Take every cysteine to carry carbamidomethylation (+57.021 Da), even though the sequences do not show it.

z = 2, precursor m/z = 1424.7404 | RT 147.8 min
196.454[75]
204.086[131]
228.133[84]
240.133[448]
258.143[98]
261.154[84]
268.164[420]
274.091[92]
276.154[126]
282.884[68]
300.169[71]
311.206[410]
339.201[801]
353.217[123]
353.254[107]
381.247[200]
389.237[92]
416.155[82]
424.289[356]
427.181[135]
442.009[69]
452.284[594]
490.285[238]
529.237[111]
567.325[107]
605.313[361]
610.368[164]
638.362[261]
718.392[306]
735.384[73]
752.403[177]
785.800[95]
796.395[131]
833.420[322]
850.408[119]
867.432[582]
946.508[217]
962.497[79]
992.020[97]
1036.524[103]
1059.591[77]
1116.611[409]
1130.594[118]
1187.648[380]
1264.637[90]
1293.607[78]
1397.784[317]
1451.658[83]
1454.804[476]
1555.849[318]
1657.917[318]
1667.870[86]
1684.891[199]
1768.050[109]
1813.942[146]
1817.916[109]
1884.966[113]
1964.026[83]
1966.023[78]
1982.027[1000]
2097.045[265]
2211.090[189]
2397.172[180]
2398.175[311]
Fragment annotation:
| m/z | ion |
|---|---|
| 276.154 | y2 +EK |
| 389.237 | y3 +L |
| 490.285 | y4 +T |
| 605.313 | y5 +D |
| 718.392 | y6 +I |
| 833.420 | y7 +D |
| 946.508 | y8 +L |
| 1059.591 | y9 +I |
| 1116.611 | y10 +G |
| 1187.648 | y11 +A |
| 1397.784 | y13 +PI |
| 1454.804 | y14 +G |
| 1555.849 | y15 +T |
| 1684.891 | y16 +E |
| 1813.942 | y17 +E |
| 1884.966 | y18 +A |
| 1982.027 | y19 +P |
| 2097.045 | y20 +D |
| 2211.090 | y21 +N |
| 2397.172 | y22 +W |
| 240.133 | b3 +APA |
| 339.201 | b4 +V |
| 452.284 | b5 +I |
| 638.362 | b6 +W |
| 752.403 | b7 +N |
| 867.432 | b8 +D |
| 1293.607 | b12 |
| 1451.658 | b14 +TG |
| 258.143 | y2-H2O |
| 1667.870 | y16-NH3 |
| 1964.026 | y19-H2O |
| 735.384 | b7-NH3 |
| 850.408 | b8-NH3 |
| 311.206 | a4 |
| 424.289 | a5 |
| 610.368 | a6 |
| 268.164 | internal-PAV |
| 300.169 | internal-IW |
| 381.247 | internal-PAVI |
| 416.155 | internal-WND |
| 427.181 | internal-PAEE |
| 529.237 | internal-IWND |
| 567.325 | internal-PAVIW |
| 2398.175 | y22 isotope |
Best hit: APAVIWNDPAEETGPIAGILDIDTLEK (prob. 99%)
Modified residues: none | Theoretical neutral mass: 2847.4542 Da | Backbone bonds with an ion: 22 of 26 | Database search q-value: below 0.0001 | Residues the ladder does not order: A1-A3, P15-I16, E26-K27

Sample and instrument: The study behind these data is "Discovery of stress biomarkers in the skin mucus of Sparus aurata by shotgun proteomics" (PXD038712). Sample origin: Sparus aurata. Recorded for this sample: material: skin mucus; treatment: hypoxia. The digesting enzyme was trypsin. Acquisition was done on Q Exactive.